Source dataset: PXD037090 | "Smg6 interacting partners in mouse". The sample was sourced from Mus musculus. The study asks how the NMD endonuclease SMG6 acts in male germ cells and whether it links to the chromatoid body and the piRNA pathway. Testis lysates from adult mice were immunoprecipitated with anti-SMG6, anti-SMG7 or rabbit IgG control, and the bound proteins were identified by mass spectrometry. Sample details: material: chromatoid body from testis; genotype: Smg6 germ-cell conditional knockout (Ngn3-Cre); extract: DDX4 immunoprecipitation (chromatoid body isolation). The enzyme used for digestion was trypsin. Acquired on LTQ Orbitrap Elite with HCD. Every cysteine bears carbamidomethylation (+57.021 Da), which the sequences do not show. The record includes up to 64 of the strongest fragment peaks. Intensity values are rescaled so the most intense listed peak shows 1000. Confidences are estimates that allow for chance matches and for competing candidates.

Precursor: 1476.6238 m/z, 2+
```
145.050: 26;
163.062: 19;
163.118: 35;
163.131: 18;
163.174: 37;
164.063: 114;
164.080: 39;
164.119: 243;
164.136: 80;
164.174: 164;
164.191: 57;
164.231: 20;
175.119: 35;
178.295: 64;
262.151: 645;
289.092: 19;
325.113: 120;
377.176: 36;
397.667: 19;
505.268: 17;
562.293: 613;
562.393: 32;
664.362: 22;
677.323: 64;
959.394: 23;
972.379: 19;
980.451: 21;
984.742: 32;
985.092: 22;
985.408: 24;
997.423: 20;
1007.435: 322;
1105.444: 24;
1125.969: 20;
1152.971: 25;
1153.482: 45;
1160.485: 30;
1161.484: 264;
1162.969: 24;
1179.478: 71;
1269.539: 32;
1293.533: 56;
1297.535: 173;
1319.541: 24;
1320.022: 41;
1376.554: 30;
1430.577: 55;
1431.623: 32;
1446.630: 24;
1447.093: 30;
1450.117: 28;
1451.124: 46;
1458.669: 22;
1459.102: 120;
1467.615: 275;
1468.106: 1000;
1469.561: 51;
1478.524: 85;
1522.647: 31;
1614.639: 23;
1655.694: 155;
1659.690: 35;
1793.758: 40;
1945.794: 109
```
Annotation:
y1 +R	175.119
y2 +S	262.151
y3 +D	377.176
y4 +K	505.268
y5 +G	562.293
y6 +D	677.323
y9 +SNE	1007.435
y11 +GD	1179.478
y12 +N	1293.533
y13 +H	1430.577
y15 +PQ	1655.694
y18++ +SNH	997.423
y20++ +QE	1125.969
y21++ +A	1161.484
y25++	1319.541
y26++ +N	1376.554
b10	959.394
b12 +SN	1160.485
b13 +H	1297.535
b15 +PQ	1522.647
b16 +H	1659.690
b19 +NGD	1945.794
y10-NH3	1105.444
y21-NH3++	1152.971
a13	1269.539
parent-H2O++	1467.615
parent-NH3++	1468.106
y21-NH3++ M+1	1153.482
Possible identities:
1. SLNGGSDAQESNHPQHNGDSNEDGKDSR (confidence 99%)
Modified residues: none
Molecular formula: C113H174N42O52
Calculated mass: 2951.2262 Da
Precursor mass error: +2.3 ppm
Explained intensity: 70%
Cleavages seen: 17 of 27
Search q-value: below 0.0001
Measured neutral mass: 2951.233 Da